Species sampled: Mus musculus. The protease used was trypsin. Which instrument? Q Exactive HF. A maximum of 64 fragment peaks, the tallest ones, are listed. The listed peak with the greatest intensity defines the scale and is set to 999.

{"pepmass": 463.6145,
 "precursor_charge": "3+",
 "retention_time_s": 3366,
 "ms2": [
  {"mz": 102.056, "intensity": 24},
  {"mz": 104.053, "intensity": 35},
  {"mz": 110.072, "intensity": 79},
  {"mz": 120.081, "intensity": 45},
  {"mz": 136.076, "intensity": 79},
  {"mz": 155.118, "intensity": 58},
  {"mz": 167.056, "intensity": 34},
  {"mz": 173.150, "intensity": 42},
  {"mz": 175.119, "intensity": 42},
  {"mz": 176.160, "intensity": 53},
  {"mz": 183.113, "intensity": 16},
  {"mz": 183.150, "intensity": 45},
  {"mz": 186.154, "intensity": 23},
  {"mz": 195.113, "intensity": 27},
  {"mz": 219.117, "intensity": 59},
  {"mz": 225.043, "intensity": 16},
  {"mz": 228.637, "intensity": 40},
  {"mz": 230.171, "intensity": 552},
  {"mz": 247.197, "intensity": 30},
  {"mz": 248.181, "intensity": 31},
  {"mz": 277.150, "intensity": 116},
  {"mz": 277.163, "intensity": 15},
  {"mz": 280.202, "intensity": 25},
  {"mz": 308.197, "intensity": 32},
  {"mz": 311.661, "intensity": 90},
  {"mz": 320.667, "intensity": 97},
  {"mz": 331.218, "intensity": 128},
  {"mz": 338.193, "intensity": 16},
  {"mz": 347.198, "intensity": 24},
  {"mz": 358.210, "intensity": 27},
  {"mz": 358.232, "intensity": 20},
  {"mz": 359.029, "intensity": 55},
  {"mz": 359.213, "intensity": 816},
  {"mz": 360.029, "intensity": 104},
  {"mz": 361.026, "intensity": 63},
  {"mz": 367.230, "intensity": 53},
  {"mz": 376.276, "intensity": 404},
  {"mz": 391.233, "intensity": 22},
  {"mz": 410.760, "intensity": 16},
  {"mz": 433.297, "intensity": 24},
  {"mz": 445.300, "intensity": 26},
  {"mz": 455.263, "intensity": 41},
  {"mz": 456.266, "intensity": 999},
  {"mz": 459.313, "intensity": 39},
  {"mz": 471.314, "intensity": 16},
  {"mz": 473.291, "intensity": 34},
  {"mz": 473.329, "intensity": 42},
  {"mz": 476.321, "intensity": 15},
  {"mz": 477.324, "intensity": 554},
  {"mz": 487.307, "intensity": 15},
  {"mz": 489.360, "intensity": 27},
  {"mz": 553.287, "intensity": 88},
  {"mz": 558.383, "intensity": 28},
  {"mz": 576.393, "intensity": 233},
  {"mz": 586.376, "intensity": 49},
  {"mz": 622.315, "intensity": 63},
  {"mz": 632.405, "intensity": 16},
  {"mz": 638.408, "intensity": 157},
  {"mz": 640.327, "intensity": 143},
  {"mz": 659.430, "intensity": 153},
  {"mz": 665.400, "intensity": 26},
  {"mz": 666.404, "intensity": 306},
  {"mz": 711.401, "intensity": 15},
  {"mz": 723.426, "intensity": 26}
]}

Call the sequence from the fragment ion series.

The neutral mass of the precursor (m/z 463.6145, 3+) is 1387.822 Da.

y series, reading in from the C-terminus, initial value water plus a proton (19.018):
y1 376.276: +357.258 = K(+229.16)
y2 477.324: +101.048 = T
y3 576.393: +99.069 = V
y4 723.426: +147.033 = M(+15.99)
The last y ion falls 665.40 short of MH+, which corresponds to a gap that this step does not resolve

For the b series, read from the N-terminus and start from a proton (1.007):
b1 359.213: +358.206 = E with the terminal +229.16
b2 456.266: +97.053 = P
b4 666.404: +210.138 = a gap that could be L/I + P

What the steps support is [+229.1629]-EP<210.138>M[+15.9949]VTK[+229.1629]; they leave the rest open.

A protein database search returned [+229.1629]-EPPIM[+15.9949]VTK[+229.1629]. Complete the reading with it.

210.138: PI, 210.137 by calculation
Its calculated mass is 1387.815 Da, and the precursor gives 1387.822.

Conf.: 99%
Interpreted peaks: Imm-E at 102.056 | Imm-M at 104.053 | internal-PP at 195.113 | intact tag at 230.171 | internal-PPI at 308.197 | a1 at 331.218 | b1 at 359.213 | y1 at 376.276 | b2 at 456.266 | y2-H2O at 459.313 | y2 at 477.324 | y3-H2O at 558.383 | y3 at 576.393 | a4 at 638.408 | y4-CH4SO at 659.430 | b4 at 666.404 | y4 at 723.426